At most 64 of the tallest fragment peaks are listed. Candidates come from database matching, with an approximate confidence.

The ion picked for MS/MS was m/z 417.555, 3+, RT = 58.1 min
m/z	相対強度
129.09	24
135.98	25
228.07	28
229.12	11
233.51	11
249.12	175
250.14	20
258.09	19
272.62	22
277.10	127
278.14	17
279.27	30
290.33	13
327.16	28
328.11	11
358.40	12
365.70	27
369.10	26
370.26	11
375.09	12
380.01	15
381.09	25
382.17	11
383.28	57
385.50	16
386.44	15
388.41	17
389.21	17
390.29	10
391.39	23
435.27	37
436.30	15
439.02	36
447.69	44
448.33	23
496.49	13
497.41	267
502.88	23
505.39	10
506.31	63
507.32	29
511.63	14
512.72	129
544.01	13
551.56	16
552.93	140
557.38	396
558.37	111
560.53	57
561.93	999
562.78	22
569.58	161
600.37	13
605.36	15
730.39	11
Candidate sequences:
* GAEVEWIYRK (prob. 99%)
Modified residues: none
Monoisotopic mass: 1249.6455 Da
Explained intensity: 44%
Cleavages seen: 4 of 9
Source protein: DNA 3'-5' helicase (pcrA, Q600N7)
Species: Mesomycoplasma hyopneumoniae
Measured neutral mass: 1249.643 Da
Order not fixed by the main ion series: G1-A2, W6-K10
Peak identities:
y5^2+ 383.28
y6^2+ 447.69
y7^2+ 497.41
y8^2+ 561.93
b9^2+ or y8-18^2+ 552.93
imm(Y) 135.98

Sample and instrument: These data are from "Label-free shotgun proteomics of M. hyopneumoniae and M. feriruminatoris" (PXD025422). Species in the dataset: Mesomycoplasma hyopneumoniae 232 and Mycoplasma feriruminatoris. The peptides come from proteins digested with trypsin. MS/MS on LTQ Orbitrap Velos, fragmentation by CID. Fragment tolerance: 0.5 m/z.